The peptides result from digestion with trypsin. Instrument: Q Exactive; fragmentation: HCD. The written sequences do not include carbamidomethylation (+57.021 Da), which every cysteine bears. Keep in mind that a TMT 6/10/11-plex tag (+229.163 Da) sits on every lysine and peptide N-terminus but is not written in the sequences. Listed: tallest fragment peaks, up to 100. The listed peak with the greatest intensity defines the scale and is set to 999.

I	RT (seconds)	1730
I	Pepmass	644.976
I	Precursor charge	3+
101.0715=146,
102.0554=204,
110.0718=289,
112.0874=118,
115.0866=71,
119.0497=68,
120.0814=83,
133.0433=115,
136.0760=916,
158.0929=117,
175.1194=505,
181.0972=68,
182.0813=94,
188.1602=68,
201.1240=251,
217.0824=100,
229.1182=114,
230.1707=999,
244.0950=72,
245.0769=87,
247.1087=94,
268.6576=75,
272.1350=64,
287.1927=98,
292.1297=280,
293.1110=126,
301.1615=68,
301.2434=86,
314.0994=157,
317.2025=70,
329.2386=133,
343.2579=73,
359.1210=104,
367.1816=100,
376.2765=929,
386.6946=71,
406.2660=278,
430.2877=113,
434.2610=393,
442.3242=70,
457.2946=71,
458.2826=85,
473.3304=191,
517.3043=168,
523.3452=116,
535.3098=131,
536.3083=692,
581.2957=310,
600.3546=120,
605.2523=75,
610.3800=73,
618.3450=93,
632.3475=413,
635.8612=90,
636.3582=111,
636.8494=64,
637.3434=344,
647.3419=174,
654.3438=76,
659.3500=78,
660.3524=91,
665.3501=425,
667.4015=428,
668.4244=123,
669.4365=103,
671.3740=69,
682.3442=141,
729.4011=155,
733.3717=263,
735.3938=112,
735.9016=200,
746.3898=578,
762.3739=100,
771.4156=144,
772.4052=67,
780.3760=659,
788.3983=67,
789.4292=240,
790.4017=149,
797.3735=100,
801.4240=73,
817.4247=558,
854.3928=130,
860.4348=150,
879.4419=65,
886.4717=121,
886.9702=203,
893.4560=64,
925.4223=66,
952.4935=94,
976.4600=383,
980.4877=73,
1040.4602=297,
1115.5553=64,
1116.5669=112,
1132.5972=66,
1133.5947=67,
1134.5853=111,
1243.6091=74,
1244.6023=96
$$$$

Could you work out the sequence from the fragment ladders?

Neutral mass 1931.906 Da (precursor m/z 644.976, 3+).

y ladder from the C-terminus, baseline water + proton = 19.018:
y1 376.2765: +357.2587 = K(+229.16)
y2 536.3083: +160.0318 = C(+57.02)
y3 665.3501: +129.0418 = E
y4 780.3760: +115.0259 = D
y5 893.4560: +113.0800 = L/I
Interval from the last y ion to the full peptide (MH+): 1039.46 = a gap that this step does not resolve

b series from the N-terminal end, starting value H+ (1.007):
b1 287.1927: +286.1854 = G with the terminal +229.16
b2 434.2610: +147.0683 = F
b3 581.2957: +147.0347 = M(+15.99)
b4 682.3442: +101.0485 = T
b5 797.3735: +115.0293 = a mass that would fit D
b6 854.3928: +57.0193 = G
b7 925.4223: +71.0295 = A
b8 1040.4602: +115.0379 = D

Together the steps give GFM[+15.9949]T[115.0293 Da]GADLDECK, with each open stretch written as its mass. L is written for L/I.

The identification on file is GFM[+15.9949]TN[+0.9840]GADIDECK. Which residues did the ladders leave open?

115.0293 Da is N[+0.9840], whose residues add up to 115.027.
Whole peptide: calculated 1931.901 Da, measured 1931.906.

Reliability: confident, 99%
Ions assigned: 102.0554 [immonium E], 120.0814 [immonium F], 133.0433 [immonium C(cam)], 230.1707 [tag ion], 244.0950 [internal N[+0.9840]GA], 268.6576 [y2++], 287.1927 [b1], 359.1210 [internal N[+0.9840]GAD], 376.2765 [y1], 406.2660 [a2], 434.2610 [b2], 536.3083 [y2], 581.2957 [b3], 618.3450 [b4-CH4SO], 647.3419 [y3-H2O], 665.3501 [y3], 682.3442 [b4], 733.3717 [b5-CH4SO], 762.3739 [y4-H2O], 780.3760 [y4], 797.3735 [b5], 854.3928 [b6], 893.4560 [y5], 925.4223 [b7], 976.4600 [b8-CH4SO], 1040.4602 [b8]